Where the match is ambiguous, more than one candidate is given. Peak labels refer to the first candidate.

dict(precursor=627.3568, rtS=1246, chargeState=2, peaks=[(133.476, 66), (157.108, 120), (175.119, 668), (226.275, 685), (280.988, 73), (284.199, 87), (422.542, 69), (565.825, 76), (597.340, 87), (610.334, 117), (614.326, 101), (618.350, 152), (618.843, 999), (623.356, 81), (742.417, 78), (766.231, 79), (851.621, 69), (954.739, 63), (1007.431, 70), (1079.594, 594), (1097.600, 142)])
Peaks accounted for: y1-H2O 157.108 | y1 175.119 | y5 614.326 | p-H2O 2+ 618.350 | p-NH3 2+ 618.843 | b5-NH3 623.356 | y6 742.417 | b9 1079.594 | y9 1097.600
What it could be:
1. RQNIKPQVDR, probability 90%
Precursor error: -0.8 ppm; Matched intensity: 66%; Species: Chlamydomonas reinhardtii; Precursor neutral mass: 1252.699 Da; Residues the ladder does not order: Q2-I4, P6-D9

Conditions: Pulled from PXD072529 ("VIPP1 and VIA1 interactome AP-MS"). The study covers Synechocystis sp. PCC 6803 and Chlamydomonas reinhardtii. Recorded for this sample: extract: co-immunoprecipitation eluate, in-gel trypsin digest. Protease used: trypsin. Precursor fragmentation: HCD.